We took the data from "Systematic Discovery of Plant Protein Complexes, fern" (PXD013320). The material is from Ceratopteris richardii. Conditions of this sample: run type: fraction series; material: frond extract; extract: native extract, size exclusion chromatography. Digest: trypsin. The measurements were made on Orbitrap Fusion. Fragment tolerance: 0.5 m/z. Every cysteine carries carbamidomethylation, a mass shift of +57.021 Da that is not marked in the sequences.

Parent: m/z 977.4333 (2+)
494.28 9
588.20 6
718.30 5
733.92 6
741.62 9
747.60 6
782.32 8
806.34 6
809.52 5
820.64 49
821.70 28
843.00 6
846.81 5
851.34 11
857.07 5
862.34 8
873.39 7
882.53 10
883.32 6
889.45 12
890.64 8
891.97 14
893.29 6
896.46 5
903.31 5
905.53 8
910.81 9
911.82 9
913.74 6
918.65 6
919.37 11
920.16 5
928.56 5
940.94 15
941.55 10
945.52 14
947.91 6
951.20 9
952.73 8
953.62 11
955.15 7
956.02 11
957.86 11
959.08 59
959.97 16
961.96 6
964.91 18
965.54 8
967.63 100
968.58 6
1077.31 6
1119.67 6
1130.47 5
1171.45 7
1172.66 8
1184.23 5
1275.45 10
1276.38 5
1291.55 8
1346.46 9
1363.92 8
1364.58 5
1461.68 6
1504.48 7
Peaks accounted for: 1275.45 [y11]; 1346.46 [y12 +A]; 494.28 [b4]; 782.32 [b14^2]; 910.81 [y16-18^2]; 718.30 [b7-18]; 1276.38 [y11 iso1]
Peptide call: DQIHNAGFYVDTDSTDR
Confidence in the match: 80%
Alternative assignments: anything else - 20%
Neutral mass: 1952.852 Da